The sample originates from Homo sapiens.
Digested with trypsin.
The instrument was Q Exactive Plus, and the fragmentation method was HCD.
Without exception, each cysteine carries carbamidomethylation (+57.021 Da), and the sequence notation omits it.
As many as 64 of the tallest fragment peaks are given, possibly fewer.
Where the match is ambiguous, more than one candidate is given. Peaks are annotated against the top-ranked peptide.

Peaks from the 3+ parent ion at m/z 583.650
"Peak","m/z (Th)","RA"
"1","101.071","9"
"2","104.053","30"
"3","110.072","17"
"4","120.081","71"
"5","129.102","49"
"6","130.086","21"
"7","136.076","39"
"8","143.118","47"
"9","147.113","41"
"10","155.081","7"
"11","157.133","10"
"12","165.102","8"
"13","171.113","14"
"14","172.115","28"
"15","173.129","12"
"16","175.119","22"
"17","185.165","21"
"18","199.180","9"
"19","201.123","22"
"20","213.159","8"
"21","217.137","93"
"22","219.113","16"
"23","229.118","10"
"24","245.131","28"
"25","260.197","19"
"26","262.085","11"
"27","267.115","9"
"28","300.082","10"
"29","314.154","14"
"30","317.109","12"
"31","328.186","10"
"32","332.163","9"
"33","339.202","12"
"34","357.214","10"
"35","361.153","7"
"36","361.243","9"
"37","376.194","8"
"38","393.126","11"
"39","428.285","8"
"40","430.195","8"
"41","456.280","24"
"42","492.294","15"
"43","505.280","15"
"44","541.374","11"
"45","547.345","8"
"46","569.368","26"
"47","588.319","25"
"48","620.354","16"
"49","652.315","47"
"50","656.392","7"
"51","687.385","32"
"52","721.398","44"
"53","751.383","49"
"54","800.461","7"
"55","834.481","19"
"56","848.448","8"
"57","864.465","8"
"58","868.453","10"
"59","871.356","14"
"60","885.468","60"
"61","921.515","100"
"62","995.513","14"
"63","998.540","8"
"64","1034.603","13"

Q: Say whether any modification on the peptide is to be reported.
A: Yes, as follows: oxidation on M11.

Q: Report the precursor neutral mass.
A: A neutral mass of 1747.928 Da follows from (m/z − 1.00728) × 3.

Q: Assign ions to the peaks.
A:
mz,ion
147.113,y(1)+
260.197,y(2)+
505.280,y(4)+
652.315,y(5)+
751.383,y(6)+
376.194,y(6)++
864.465,y(7)+
357.214,b(3)+
456.280,b(4)+
569.368,b(5)+
656.392,b(6)+
885.468,b(8)+
998.540,b(9)+
129.102,y(1)-H2O+
130.086,y(1)-NH3+
588.319,y(5)-CH4SO+
687.385,y(6)-CH4SO+
339.202,b(3)-H2O+
428.285,a(4)+
541.374,a(5)+
317.109,int SND
328.186,int LDV
361.153,int VM[Oxidation]N
393.126,int M[Oxidation]NM
430.195,int LSND
104.053,M immonium

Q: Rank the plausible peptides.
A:
1. KLDVLSNDLVM[Oxidation]NMLK (confidence 98%)

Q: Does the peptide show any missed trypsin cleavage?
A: Yes, 1; the enzyme did not cut after K1.